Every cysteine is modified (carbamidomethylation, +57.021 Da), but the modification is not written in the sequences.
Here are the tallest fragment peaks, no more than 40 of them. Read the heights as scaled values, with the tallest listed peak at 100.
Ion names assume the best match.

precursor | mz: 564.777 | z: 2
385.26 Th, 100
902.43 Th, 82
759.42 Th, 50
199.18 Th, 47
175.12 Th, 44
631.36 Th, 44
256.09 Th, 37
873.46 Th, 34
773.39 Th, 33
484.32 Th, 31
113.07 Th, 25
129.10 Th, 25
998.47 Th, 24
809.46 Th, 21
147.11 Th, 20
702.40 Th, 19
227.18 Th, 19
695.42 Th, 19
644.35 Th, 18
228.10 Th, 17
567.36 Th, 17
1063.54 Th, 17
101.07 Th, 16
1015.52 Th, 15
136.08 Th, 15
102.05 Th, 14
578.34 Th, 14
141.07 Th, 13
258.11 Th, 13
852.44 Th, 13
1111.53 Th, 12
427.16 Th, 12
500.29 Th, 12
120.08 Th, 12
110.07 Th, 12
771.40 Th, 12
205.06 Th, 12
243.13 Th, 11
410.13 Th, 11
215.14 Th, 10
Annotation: 113.07 is a1 | 141.07 is b1 | 175.12 is y1 | 228.10 is a2 | 256.09 is b2 | 385.26 is y3 | 410.13 is b4-NH3 | 427.16 is b4 | 484.32 is y4 | 567.36 is y5-CH4SO | 631.36 is y5 | 695.42 is y7-CH4SO | 702.40 is y6 | 759.42 is y7 | 809.46 is y8-CH4SO | 873.46 is y8
Peptide candidates: {"[Delta:H(2)C(2)]-NDNGAM[Oxidation]VPLR": "50%", "[Delta:H(2)C(2)]-NDNGAM[Oxidation]VPIR": "35%"}
Leucine and isoleucine cannot be told apart here.
Measured neutral mass: 1127.539 Da

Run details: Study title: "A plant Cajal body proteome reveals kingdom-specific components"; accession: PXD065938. Species sampled: Nicotiana benthamiana. Sample details: material: leaf nuclear fractions and isolated Cajal bodies; extract: fluorescence-activated sorted nuclei and particles, crosslink reversed; method: label-free, Orbitrap Exploris 480, top20 HCD; pooled peak list. The protease here was trypsin. Note that fragments of known charge are reported as if singly charged.